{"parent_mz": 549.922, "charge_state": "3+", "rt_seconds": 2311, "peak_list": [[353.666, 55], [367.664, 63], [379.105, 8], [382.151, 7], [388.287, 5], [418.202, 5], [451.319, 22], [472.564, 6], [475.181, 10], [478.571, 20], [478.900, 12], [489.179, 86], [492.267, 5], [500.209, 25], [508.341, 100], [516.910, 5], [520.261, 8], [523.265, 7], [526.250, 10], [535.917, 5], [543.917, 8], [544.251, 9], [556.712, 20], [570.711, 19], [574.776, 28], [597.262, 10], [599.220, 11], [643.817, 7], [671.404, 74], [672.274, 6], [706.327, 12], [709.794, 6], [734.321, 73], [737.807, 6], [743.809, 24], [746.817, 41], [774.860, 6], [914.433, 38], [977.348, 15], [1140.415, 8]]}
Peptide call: (ac)-GDERPHY(ph)YGK(tmtpro) [0.99]
Calculated mass: 1646.7415 Da
Matched intensity: 71%
Bonds covered: 7 of 9
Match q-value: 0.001
Protein: Choline transporter-like protein 2 (SLC44A2, Q8IWA5)
Order not shown by the fragments: D2-R4
What each peak is: 367.66: b6^2; 451.32: y1; 489.18: b7^2; 500.21: b4; 508.34: y2; 516.91: y9^3; 520.26: internal ERPH; 526.25: y5^2; 543.92: parent-H2O^3; 544.25: parent-H2O^3+i; 570.71: b8^2; 574.78: y6^2; 597.26: b5; 599.22: b9^2; 671.40: y3; 706.33: a6; 734.32: b6; 774.86: y9^2; 914.43: y4; 977.35: b7; 1140.42: b8

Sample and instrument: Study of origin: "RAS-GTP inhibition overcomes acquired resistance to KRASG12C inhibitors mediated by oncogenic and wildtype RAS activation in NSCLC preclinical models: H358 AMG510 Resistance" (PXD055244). Organism of origin: Homo sapiens. The sample was digested using trypsin. The mass spectrometer was Q Exactive.